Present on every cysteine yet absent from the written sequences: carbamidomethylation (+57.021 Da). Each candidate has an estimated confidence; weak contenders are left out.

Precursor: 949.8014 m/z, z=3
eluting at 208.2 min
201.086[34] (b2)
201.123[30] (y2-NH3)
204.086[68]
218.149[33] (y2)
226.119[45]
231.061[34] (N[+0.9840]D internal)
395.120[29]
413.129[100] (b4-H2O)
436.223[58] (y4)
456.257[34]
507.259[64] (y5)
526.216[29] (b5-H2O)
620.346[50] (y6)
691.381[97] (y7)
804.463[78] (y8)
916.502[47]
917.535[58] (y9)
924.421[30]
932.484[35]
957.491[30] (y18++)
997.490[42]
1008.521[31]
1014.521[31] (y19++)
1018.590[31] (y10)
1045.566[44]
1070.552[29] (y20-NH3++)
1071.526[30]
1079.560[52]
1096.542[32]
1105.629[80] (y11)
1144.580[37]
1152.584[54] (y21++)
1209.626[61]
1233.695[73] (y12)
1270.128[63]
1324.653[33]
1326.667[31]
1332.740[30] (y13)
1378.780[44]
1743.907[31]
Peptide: EAN[+0.9840]DLFENTNHTQVQSTLLALASMAK
ID confidence: firm, 98%
Also possible: none in contention
Chemical formula: C121H195N33O44S
Theoretical neutral mass: 2846.3756 Da
Neutral mass: 2846.382 Da

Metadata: Species: Homo sapiens. Peptide fragmentation: HCD.